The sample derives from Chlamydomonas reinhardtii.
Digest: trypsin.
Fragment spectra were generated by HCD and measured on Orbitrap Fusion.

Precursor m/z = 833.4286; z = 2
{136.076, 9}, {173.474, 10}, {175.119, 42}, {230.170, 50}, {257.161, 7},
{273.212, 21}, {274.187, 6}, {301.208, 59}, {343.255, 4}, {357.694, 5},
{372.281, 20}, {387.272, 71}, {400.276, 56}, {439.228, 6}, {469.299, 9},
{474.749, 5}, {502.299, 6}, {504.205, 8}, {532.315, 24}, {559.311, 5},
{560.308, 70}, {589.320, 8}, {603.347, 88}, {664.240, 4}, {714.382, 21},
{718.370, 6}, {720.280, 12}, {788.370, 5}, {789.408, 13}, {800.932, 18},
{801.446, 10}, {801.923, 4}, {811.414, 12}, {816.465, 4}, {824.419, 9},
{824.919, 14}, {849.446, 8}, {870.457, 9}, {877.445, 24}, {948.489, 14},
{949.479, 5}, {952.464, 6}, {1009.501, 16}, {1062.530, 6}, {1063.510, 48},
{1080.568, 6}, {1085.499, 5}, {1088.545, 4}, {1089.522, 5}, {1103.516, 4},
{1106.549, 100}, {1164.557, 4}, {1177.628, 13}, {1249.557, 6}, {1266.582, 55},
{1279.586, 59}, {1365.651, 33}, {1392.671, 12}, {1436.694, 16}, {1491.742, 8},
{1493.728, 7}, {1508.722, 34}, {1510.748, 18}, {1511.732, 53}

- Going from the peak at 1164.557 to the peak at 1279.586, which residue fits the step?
  Gap of 115.029 observed, consistent with residue mass 115.027 for aspartate (D).

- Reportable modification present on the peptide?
  Yes, it has a TMT 6/10/11-plex tag on the N-terminus and carbamidomethylation on C3.

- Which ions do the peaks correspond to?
  175.119 = y1; 274.187 = y2; 387.272 = y3; 502.299 = y4; 603.347 = y5; 718.370 = y6; 789.408 = y7; 1009.501 = y9; 1106.549 = y10; 1266.582 = y11; 1365.651 = y12; 301.208 = b1; 400.276 = b2; 560.308 = b3; 714.382 = b5; 877.445 = b6; 948.489 = b7; 1063.510 = b8; 1164.557 = b9; 1279.586 = b10; 1392.671 = b11; 1491.742 = b12; 257.161 = y2-NH3; 1088.545 = y10-H2O; 1089.522 = y10-NH3; 1249.557 = y11-NH3; 273.212 = a1; 372.281 = a2; 532.315 = a3; 849.446 = a6; 824.419 = prec-H2O++; 824.919 = prec-NH3++; 136.076 = immonium Y; 230.170 = whole tag

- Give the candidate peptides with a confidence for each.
    (+229.16)-AVC(+57.02)PGYADTDLVR (99%)

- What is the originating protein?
  3-oxoacyl-[acyl-carrier-protein] reductase (CHLRE_12g495850v5, A8JDL8), residues 188 to 200.

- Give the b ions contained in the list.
  b1, b2, b3, b5, b6, b7, b8, b9, b10, b11 and b12.